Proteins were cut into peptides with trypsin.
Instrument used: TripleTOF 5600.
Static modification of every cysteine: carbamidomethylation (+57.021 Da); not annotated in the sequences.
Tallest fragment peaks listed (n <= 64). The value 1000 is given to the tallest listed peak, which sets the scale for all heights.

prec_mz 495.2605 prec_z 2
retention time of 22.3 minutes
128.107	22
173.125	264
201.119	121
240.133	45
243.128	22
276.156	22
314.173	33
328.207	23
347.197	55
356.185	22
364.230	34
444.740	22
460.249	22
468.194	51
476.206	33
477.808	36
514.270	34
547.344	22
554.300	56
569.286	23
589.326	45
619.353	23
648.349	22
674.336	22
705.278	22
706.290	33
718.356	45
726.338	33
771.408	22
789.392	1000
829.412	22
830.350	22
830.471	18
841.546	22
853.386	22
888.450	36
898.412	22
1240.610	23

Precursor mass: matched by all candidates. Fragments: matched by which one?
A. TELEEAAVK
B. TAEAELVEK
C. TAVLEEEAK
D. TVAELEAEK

TVAELEAEK, candidate D. b and y ion matches: 2 for A, 3 for B, 4 for C and 7 for D.

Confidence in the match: 0.99
Peak identities:
a2 173.125
y2 276.156
AEL internal 314.173
y3 347.197
y8²⁺ 444.740
y5 589.326
y6 718.356
y7 789.392
y8 888.450